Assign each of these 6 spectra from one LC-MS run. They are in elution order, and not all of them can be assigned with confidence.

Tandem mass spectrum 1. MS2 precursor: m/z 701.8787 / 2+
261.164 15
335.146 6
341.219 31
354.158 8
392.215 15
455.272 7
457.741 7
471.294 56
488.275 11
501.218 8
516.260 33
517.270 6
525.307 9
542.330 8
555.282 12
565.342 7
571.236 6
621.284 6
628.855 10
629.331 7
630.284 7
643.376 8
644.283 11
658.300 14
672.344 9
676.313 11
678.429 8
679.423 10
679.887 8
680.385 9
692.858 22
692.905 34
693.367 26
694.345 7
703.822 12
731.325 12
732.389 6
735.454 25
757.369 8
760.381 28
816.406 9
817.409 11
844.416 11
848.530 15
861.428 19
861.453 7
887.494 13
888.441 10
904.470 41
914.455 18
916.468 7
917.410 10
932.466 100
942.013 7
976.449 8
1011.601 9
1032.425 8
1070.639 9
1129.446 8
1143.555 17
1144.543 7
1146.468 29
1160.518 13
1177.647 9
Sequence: RVMEPFTAPNLK, 90%
Assigned peaks:
261.164 15 unassigned
335.146 6 unassigned
341.219 31 unassigned
354.158 8 unassigned
392.215 15 unassigned
455.272 7 unassigned
457.741 7 unassigned
471.294 56 y4
488.275 11 unassigned
501.218 8 unassigned
516.260 33 b4
517.270 6 unassigned
525.307 9 y5-17
542.330 8 y5
555.282 12 unassigned
565.342 7 unassigned
571.236 6 unassigned
621.284 6 unassigned
628.855 10 unassigned
629.331 7 unassigned
630.284 7 unassigned
643.376 8 y6
644.283 11 unassigned
658.300 14 unassigned
672.344 9 unassigned
676.313 11 unassigned
678.429 8 unassigned
679.423 10 unassigned
679.887 8 unassigned
680.385 9 unassigned
692.858 22 unassigned
692.905 34 unassigned
693.367 26 prec-17^2
694.345 7 unassigned
703.822 12 unassigned
731.325 12 unassigned
732.389 6 a6
735.454 25 unassigned
757.369 8 unassigned
760.381 28 b6
816.406 9 unassigned
817.409 11 unassigned
844.416 11 unassigned
848.530 15 unassigned
861.428 19 b7
861.453 7 unassigned
887.494 13 y8
888.441 10 unassigned
904.470 41 a8
914.455 18 b8-18
916.468 7 unassigned
917.410 10 unassigned
932.466 100 b8
942.013 7 unassigned
976.449 8 unassigned
1011.601 9 unassigned
1032.425 8 unassigned
1070.639 9 unassigned
1129.446 8 unassigned
1143.555 17 b10
1144.543 7 unassigned
1146.468 29 unassigned
1160.518 13 unassigned
1177.647 9 unassigned

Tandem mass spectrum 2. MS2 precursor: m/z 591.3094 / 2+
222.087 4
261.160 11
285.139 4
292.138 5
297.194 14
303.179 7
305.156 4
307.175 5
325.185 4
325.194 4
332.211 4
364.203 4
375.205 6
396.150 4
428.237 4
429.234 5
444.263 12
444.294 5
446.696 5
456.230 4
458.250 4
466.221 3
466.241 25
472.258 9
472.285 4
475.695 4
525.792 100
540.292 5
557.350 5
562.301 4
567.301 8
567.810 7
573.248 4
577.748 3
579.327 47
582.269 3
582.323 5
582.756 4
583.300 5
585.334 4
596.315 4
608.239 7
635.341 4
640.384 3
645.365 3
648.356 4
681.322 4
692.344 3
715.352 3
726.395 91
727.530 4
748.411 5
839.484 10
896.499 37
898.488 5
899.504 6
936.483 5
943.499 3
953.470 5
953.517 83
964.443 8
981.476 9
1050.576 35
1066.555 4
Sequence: MPGGLFLYGAR, 99%
Assigned peaks:
222.087 4 unassigned
261.160 11 internal-LF
285.139 4 unassigned
292.138 5 unassigned
297.194 14 unassigned
303.179 7 y3
305.156 4 unassigned
307.175 5 unassigned
325.185 4 unassigned
325.194 4 unassigned
332.211 4 unassigned
364.203 4 unassigned
375.205 6 internal-GGLF
396.150 4 unassigned
428.237 4 a5
429.234 5 unassigned
444.263 12 unassigned
444.294 5 unassigned
446.696 5 unassigned
456.230 4 b5
458.250 4 unassigned
466.221 3 unassigned
466.241 25 y4
472.258 9 internal-PGGLF
472.285 4 unassigned
475.695 4 unassigned
525.792 100 y10^2
540.292 5 unassigned
557.350 5 unassigned
562.301 4 y5-17
567.301 8 unassigned
567.810 7 unassigned
573.248 4 unassigned
577.748 3 unassigned
579.327 47 y5
582.269 3 unassigned
582.323 5 unassigned
582.756 4 unassigned
583.300 5 unassigned
585.334 4 unassigned
596.315 4 unassigned
608.239 7 unassigned
635.341 4 unassigned
640.384 3 unassigned
645.365 3 unassigned
648.356 4 unassigned
681.322 4 unassigned
692.344 3 unassigned
715.352 3 unassigned
726.395 91 y6
727.530 4 unassigned
748.411 5 unassigned
839.484 10 y7
896.499 37 y8
898.488 5 unassigned
899.504 6 unassigned
936.483 5 b9
943.499 3 unassigned
953.470 5 unassigned
953.517 83 y9
964.443 8 unassigned
981.476 9 unassigned
1050.576 35 y10
1066.555 4 unassigned

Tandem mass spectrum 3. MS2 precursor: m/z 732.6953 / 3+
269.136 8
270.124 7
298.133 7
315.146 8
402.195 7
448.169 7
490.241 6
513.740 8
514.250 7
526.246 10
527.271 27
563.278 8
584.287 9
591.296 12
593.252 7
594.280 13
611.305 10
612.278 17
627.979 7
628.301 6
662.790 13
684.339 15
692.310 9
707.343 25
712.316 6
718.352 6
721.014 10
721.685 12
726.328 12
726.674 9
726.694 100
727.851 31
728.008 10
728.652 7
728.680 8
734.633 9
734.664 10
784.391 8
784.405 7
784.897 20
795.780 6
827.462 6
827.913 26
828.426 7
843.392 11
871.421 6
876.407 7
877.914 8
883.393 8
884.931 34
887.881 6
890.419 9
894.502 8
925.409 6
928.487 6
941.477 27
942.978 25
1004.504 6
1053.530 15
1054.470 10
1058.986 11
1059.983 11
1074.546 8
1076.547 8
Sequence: QWINSLSWQPLHLNGSC[Carbamidomethyl]R, 99%
Assigned peaks:
269.136 8 unassigned
270.124 7 unassigned
298.133 7 unassigned
315.146 8 b2
402.195 7 unassigned
448.169 7 unassigned
490.241 6 unassigned
513.740 8 unassigned
514.250 7 unassigned
526.246 10 unassigned
527.271 27 y9^2
563.278 8 unassigned
584.287 9 unassigned
591.296 12 y10^2
593.252 7 y5
594.280 13 unassigned
611.305 10 b5-18
612.278 17 b5-17
627.979 7 unassigned
628.301 6 unassigned
662.790 13 unassigned
684.339 15 y11^2
692.310 9 unassigned
707.343 25 unassigned
712.316 6 unassigned
718.352 6 unassigned
721.014 10 unassigned
721.685 12 unassigned
726.328 12 unassigned
726.674 9 unassigned
726.694 100 prec-18^3
727.851 31 y12^2
728.008 10 unassigned
728.652 7 unassigned
728.680 8 unassigned
734.633 9 unassigned
734.664 10 unassigned
784.391 8 y13^2
784.405 7 unassigned
784.897 20 unassigned
795.780 6 unassigned
827.462 6 unassigned
827.913 26 y14^2
828.426 7 unassigned
843.392 11 y7
871.421 6 unassigned
876.407 7 y15-17^2
877.914 8 unassigned
883.393 8 unassigned
884.931 34 y15^2
887.881 6 unassigned
890.419 9 unassigned
894.502 8 unassigned
925.409 6 unassigned
928.487 6 unassigned
941.477 27 y16^2
942.978 25 unassigned
1004.504 6 unassigned
1053.530 15 y9
1054.470 10 unassigned
1058.986 11 unassigned
1059.983 11 unassigned
1074.546 8 unassigned
1076.547 8 unassigned

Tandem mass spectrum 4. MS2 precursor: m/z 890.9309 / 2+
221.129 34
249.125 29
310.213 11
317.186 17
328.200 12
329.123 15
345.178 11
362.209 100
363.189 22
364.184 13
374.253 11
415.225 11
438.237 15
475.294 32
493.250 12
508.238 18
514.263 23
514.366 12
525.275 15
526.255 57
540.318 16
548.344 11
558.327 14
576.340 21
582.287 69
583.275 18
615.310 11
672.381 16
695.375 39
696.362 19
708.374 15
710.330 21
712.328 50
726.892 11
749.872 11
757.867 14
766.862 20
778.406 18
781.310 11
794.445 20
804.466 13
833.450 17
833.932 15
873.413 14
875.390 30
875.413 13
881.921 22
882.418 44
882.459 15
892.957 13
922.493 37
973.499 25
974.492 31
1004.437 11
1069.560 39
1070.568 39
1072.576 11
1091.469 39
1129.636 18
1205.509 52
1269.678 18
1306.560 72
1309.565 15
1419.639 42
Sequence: TFLLTNSEYWYTDK, 99%
Assigned peaks:
221.129 34 a2
249.125 29 b2
310.213 11 unassigned
317.186 17 unassigned
328.200 12 unassigned
329.123 15 unassigned
345.178 11 y3-18
362.209 100 b3
363.189 22 y3
364.184 13 unassigned
374.253 11 unassigned
415.225 11 unassigned
438.237 15 unassigned
475.294 32 b4
493.250 12 unassigned
508.238 18 y4-18
514.263 23 unassigned
514.366 12 unassigned
525.275 15 unassigned
526.255 57 y4
540.318 16 unassigned
548.344 11 a5
558.327 14 b5-18
576.340 21 b5
582.287 69 unassigned
583.275 18 unassigned
615.310 11 unassigned
672.381 16 b6-18
695.375 39 unassigned
696.362 19 unassigned
708.374 15 unassigned
710.330 21 y11^2
712.328 50 y5
726.892 11 unassigned
749.872 11 unassigned
757.867 14 y12-18^2
766.862 20 y12^2
778.406 18 unassigned
781.310 11 unassigned
794.445 20 unassigned
804.466 13 unassigned
833.450 17 unassigned
833.932 15 unassigned
873.413 14 unassigned
875.390 30 y6
875.413 13 unassigned
881.921 22 prec-18^2
882.418 44 prec-17^2
882.459 15 unassigned
892.957 13 unassigned
922.493 37 unassigned
973.499 25 unassigned
974.492 31 unassigned
1004.437 11 y7
1069.560 39 unassigned
1070.568 39 unassigned
1072.576 11 unassigned
1091.469 39 y8
1129.636 18 unassigned
1205.509 52 y9
1269.678 18 unassigned
1306.560 72 y10
1309.565 15 unassigned
1419.639 42 y11

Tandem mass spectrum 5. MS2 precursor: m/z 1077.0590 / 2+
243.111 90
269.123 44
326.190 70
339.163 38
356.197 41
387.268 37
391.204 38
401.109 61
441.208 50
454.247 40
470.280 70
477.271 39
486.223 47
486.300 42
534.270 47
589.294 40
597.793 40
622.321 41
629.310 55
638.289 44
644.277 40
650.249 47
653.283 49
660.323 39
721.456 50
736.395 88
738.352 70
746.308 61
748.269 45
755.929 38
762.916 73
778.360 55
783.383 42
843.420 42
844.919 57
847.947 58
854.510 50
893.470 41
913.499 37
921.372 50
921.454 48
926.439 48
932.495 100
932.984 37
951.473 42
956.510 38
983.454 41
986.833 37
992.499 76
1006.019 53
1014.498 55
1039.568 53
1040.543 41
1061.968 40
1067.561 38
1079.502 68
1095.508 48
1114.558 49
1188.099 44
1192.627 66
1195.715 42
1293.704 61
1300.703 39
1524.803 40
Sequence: NGALIC[Carbamidomethyl]PSLLTPWANSDVPK, 50%
Assigned peaks:
243.111 90 b3
269.123 44 unassigned
326.190 70 unassigned
339.163 38 b4-17
356.197 41 b4
387.268 37 unassigned
391.204 38 unassigned
401.109 61 unassigned
441.208 50 unassigned
454.247 40 unassigned
470.280 70 unassigned
477.271 39 unassigned
486.223 47 unassigned
486.300 42 unassigned
534.270 47 unassigned
589.294 40 unassigned
597.793 40 unassigned
622.321 41 unassigned
629.310 55 b6
638.289 44 unassigned
644.277 40 unassigned
650.249 47 unassigned
653.283 49 unassigned
660.323 39 unassigned
721.456 50 unassigned
736.395 88 unassigned
738.352 70 unassigned
746.308 61 unassigned
748.269 45 unassigned
755.929 38 unassigned
762.916 73 y14^2
778.360 55 unassigned
783.383 42 unassigned
843.420 42 unassigned
844.919 57 unassigned
847.947 58 unassigned
854.510 50 unassigned
893.470 41 unassigned
913.499 37 unassigned
921.372 50 unassigned
921.454 48 unassigned
926.439 48 unassigned
932.495 100 unassigned
932.984 37 unassigned
951.473 42 unassigned
956.510 38 unassigned
983.454 41 unassigned
986.833 37 unassigned
992.499 76 unassigned
1006.019 53 unassigned
1014.498 55 unassigned
1039.568 53 b10
1040.543 41 unassigned
1061.968 40 unassigned
1067.561 38 unassigned
1079.502 68 unassigned
1095.508 48 unassigned
1114.558 49 y10
1188.099 44 unassigned
1192.627 66 unassigned
1195.715 42 unassigned
1293.704 61 unassigned
1300.703 39 unassigned
1524.803 40 y14

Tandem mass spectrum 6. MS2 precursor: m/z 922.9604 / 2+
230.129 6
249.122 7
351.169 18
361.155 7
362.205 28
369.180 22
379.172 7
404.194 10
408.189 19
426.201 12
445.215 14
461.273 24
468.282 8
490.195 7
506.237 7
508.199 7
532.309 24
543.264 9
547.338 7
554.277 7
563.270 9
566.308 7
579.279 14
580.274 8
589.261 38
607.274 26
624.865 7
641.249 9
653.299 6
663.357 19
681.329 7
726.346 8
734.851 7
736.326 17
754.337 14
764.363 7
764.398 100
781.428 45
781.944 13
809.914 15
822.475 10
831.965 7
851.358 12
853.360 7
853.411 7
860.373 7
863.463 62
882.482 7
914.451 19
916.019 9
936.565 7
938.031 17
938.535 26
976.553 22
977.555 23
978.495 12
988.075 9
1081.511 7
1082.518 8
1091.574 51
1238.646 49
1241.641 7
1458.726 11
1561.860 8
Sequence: EVGTGYFDTVMLAVTGGK, 90%
Assigned peaks:
230.129 6 unassigned
249.122 7 unassigned
351.169 18 unassigned
361.155 7 unassigned
362.205 28 y4
369.180 22 b4-18
379.172 7 unassigned
404.194 10 unassigned
408.189 19 unassigned
426.201 12 b5-18
445.215 14 unassigned
461.273 24 y5
468.282 8 unassigned
490.195 7 unassigned
506.237 7 unassigned
508.199 7 unassigned
532.309 24 y6
543.264 9 unassigned
547.338 7 unassigned
554.277 7 unassigned
563.270 9 unassigned
566.308 7 unassigned
579.279 14 a6
580.274 8 unassigned
589.261 38 b6-18
607.274 26 b6
624.865 7 unassigned
641.249 9 unassigned
653.299 6 unassigned
663.357 19 unassigned
681.329 7 unassigned
726.346 8 a7
734.851 7 unassigned
736.326 17 b7-18
754.337 14 b7
764.363 7 unassigned
764.398 100 unassigned
781.428 45 unassigned
781.944 13 unassigned
809.914 15 unassigned
822.475 10 unassigned
831.965 7 unassigned
851.358 12 b8-18
853.360 7 unassigned
853.411 7 unassigned
860.373 7 unassigned
863.463 62 unassigned
882.482 7 unassigned
914.451 19 prec-17^2
916.019 9 unassigned
936.565 7 unassigned
938.031 17 unassigned
938.535 26 unassigned
976.553 22 y10
977.555 23 y10 isotope
978.495 12 unassigned
988.075 9 unassigned
1081.511 7 unassigned
1082.518 8 unassigned
1091.574 51 y11
1238.646 49 y12
1241.641 7 unassigned
1458.726 11 y14
1561.860 8 unassigned

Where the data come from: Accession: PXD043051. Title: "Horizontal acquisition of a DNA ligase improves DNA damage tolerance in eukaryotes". In terms of species, the sample is from Adineta vaga. Sample conditions: material: whole animal soluble protein extract. Cleaved with trypsin. MS instrument: timsTOF Pro.